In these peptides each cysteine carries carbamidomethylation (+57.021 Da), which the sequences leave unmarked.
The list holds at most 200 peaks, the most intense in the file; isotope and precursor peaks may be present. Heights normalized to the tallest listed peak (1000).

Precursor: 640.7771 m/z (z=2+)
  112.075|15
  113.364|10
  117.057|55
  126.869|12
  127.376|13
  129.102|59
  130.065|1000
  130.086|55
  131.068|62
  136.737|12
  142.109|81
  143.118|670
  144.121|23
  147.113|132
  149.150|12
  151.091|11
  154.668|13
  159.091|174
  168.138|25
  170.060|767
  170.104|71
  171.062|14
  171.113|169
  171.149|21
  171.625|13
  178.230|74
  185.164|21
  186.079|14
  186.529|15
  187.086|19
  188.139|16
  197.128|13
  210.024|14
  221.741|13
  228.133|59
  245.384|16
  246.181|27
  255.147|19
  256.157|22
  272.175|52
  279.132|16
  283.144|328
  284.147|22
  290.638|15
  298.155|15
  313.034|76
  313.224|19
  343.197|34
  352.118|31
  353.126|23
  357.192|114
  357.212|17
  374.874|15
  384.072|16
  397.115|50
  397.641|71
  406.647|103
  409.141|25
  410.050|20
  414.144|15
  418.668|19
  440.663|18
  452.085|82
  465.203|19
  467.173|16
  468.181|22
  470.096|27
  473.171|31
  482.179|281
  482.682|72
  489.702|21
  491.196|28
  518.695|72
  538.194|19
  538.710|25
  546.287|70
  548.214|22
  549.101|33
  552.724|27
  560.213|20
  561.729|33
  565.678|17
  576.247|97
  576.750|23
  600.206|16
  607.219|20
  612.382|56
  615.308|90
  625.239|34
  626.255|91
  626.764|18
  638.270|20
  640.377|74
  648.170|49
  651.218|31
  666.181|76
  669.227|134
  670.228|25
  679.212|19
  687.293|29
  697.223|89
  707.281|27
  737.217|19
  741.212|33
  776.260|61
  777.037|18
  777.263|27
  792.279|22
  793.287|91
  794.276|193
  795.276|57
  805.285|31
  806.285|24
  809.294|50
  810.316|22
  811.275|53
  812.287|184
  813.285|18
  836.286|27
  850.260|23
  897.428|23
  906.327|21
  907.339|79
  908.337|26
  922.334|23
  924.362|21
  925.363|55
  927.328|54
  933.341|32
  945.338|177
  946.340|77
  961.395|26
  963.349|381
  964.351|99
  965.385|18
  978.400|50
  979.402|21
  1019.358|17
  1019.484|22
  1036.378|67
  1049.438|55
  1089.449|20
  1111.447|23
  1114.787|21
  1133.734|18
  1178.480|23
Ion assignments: 147.11 [y1] | 246.18 [y2] | 546.29 [y5] | 811.28 [y7] | 924.36 [y8] | 171.11 [b2] | 357.19 [b3] | 129.10 [y1-18] | 130.09 [y1-17] | 343.20 [y3-17] | 907.34 [y8-17] | 143.12 [a2] | 159.09 [immonium W] | 144.12 [a2 isotope] | 908.34 [y8-17 isotope]
Interpretation: GIWIPDGENVK and an iron(III) ion in place of three protons (+52.911 Da), position not fixed by the fragments (leaning, 75%) / anything else (doubtful, 25%)

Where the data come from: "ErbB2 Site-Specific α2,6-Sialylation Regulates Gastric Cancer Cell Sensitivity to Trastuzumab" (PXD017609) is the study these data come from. Source organism: Homo sapiens. Sample conditions: material: ErbB2 immunoprecipitate, gel band. Proteins were proteolysed with trypsin. Spectra were recorded on Orbitrap Fusion using HCD fragmentation.